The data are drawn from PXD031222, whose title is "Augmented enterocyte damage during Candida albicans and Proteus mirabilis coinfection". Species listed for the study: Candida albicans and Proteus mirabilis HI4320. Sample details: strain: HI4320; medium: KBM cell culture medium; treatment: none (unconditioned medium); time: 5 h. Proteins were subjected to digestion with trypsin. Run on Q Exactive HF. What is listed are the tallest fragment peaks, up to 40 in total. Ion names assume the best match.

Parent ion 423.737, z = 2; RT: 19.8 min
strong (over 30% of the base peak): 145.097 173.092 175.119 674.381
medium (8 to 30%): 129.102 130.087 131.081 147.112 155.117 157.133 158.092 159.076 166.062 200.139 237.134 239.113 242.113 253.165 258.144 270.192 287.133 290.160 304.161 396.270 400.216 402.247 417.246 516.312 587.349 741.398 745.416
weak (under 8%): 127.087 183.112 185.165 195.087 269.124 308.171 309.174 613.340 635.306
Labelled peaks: 145.097 -> a2; 674.381 -> y6; 175.119 -> y1; 173.092 -> b2; 417.246 -> y3; 258.144 -> int(SAV); 516.312 -> y4; 587.349 -> y5; 158.092 -> y1-NH3; 131.081 -> int(AS-CO); 242.113 -> b3-H2O; 159.076 -> int(AS); 287.133 -> y2-NH3; 400.216 -> y3-NH3; 304.161 -> y2; 745.416 -> y7
Best match: TASAVIER
Est. probability: 99%
Next best: -
Mods: none
Bond coverage: 7 of 7
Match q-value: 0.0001
Taxon: Proteus mirabilis
Neutral mass: 845.459 Da